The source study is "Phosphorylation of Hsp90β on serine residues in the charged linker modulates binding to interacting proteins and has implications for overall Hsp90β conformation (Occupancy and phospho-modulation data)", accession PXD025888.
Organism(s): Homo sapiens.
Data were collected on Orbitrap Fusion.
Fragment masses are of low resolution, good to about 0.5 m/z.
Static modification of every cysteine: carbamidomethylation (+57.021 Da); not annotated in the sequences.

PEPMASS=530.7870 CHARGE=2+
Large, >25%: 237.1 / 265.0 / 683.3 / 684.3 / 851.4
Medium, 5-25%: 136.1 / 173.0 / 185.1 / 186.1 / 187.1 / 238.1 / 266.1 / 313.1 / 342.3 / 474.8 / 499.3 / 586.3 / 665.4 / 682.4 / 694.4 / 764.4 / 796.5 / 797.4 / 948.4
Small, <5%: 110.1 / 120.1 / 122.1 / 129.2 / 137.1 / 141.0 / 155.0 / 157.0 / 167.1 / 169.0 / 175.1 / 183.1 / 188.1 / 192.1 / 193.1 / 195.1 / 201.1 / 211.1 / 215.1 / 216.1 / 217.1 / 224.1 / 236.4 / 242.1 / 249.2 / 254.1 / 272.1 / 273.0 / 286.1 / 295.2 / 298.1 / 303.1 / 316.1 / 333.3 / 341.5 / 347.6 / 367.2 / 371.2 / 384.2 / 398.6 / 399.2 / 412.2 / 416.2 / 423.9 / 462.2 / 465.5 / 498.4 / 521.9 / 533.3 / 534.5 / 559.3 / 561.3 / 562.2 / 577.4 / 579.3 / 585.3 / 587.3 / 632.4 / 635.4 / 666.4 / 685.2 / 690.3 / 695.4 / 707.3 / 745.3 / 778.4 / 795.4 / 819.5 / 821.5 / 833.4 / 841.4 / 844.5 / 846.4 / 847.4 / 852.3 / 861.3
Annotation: a2 (237.1), y6 (683.3), b2 (265.0), y6 isotope (684.3), y7 (796.5), y6^2+ (342.3), y5 (586.3), y1 (185.1), y7 isotope (797.4), y6-H2O (665.4), imm(Y) (136.1), y4 (499.3), y5 isotope (587.3), y1-H2O (167.1), y2 (272.1), y3 (371.2), y7-H2O (778.4), b6 (690.3)
Match: TYLPSQVSR[Label:13C(6)15N(4)] - 99%
Mods: a heavy SILAC label on R9
Chemical formula: C40[13C]6H75N9[15N]4O15
Share of listed intensity explained: 58%
Source protein: Coatomer subunit beta' (COPB2, P35606)
Species: Homo sapiens
Precursor neutral mass: 1059.559 Da
Stretches of unproven order: T1-Y2